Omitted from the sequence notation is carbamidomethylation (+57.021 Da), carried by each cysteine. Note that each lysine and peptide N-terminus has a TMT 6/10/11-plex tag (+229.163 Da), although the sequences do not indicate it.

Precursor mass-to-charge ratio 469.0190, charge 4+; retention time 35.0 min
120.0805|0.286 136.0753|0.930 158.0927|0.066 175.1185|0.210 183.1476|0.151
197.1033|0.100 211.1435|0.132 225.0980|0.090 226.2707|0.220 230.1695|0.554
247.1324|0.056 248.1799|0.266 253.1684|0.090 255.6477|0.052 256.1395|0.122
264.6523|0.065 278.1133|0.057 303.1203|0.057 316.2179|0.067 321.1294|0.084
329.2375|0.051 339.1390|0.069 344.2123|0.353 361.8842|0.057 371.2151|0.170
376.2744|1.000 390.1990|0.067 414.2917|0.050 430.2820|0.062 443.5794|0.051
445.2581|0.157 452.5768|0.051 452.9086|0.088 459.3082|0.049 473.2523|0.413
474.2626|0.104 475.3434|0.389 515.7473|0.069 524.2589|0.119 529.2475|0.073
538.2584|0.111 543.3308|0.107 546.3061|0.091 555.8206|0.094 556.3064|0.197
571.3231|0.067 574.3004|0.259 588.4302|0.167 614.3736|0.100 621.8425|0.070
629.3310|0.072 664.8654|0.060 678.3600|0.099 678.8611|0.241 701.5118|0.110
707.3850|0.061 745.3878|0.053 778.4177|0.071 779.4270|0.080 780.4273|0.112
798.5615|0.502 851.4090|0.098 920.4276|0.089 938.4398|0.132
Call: NETYNSHPLLVK, almost certain
PTMs: only the fixed ones
Calculated monoisotopic mass: 1872.0511 Da
Cleavages seen: 10 of 11
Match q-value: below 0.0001
Source protein: THO complex subunit 2 (THOC2, Q8NI27)
Position in protein: 529-540
Observed mass: 1872.047 Da
What each peak is:
120.0805|0.286(unassigned) 136.0753|0.930(immonium Y) 158.0927|0.066(unassigned) 175.1185|0.210(unassigned) 183.1476|0.151(PL-CO internal)
197.1033|0.100(SH-CO internal) 211.1435|0.132(PL internal) 225.0980|0.090(SH internal) 226.2707|0.220(unassigned) 230.1695|0.554(intact tag)
247.1324|0.056(unassigned) 248.1799|0.266(unassigned) 253.1684|0.090(unassigned) 255.6477|0.052(unassigned) 256.1395|0.122(unassigned)
264.6523|0.065(unassigned) 278.1133|0.057(YN internal) 303.1203|0.057(unassigned) 316.2179|0.067(a1) 321.1294|0.084(NSH-H2O internal)
329.2375|0.051(unassigned) 339.1390|0.069(NSH internal) 344.2123|0.353(b1) 361.8842|0.057(unassigned) 371.2151|0.170(unassigned)
376.2744|1.000(y1) 390.1990|0.067(unassigned) 414.2917|0.050(unassigned) 430.2820|0.062(unassigned) 443.5794|0.051(unassigned)
445.2581|0.157(a2) 452.5768|0.051(unassigned) 452.9086|0.088(unassigned) 459.3082|0.049(unassigned) 473.2523|0.413(b2)
474.2626|0.104(unassigned) 475.3434|0.389(y2) 515.7473|0.069(unassigned) 524.2589|0.119(unassigned) 529.2475|0.073(b7-H2O++)
538.2584|0.111(b7++) 543.3308|0.107(unassigned) 546.3061|0.091(a3) 555.8206|0.094(unassigned) 556.3064|0.197(unassigned)
571.3231|0.067(unassigned) 574.3004|0.259(b3) 588.4302|0.167(y3) 614.3736|0.100(unassigned) 621.8425|0.070(unassigned)
629.3310|0.072(unassigned) 664.8654|0.060(unassigned) 678.3600|0.099(unassigned) 678.8611|0.241(unassigned) 701.5118|0.110(y4)
707.3850|0.061(unassigned) 745.3878|0.053(unassigned) 778.4177|0.071(unassigned) 779.4270|0.080(unassigned) 780.4273|0.112(unassigned)
798.5615|0.502(y5) 851.4090|0.098(b5) 920.4276|0.089(b6-H2O) 938.4398|0.132(b6)

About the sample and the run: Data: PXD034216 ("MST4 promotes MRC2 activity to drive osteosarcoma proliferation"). The sample was prepared from Homo sapiens. Enzyme: trypsin. Instrument: Orbitrap Fusion (fragmentation by HCD).